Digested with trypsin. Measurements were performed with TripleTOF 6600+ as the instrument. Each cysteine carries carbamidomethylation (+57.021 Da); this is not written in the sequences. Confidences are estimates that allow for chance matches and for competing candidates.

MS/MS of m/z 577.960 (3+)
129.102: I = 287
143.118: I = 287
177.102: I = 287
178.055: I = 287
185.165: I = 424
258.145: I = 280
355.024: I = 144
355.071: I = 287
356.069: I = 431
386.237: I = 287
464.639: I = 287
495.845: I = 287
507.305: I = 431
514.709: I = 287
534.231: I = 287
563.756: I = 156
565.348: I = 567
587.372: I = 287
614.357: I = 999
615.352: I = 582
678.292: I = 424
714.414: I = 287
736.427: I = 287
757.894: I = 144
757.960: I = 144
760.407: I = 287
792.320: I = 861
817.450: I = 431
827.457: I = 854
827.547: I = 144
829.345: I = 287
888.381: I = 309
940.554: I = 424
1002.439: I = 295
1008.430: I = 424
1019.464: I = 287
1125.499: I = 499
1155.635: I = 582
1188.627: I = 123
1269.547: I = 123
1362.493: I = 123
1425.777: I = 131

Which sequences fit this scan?
KSGIEVVNLNNQECK
Estimated confidence: firm, 99%

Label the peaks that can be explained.
678.292: y5
792.320: y6
1019.464: y8
386.237: b4
258.145: b5(2+)
614.357: b6
827.457: b8
940.554: b9
129.102: y1-18
888.381: y7-17
1002.439: y8-17

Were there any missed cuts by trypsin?
1 found, after K1.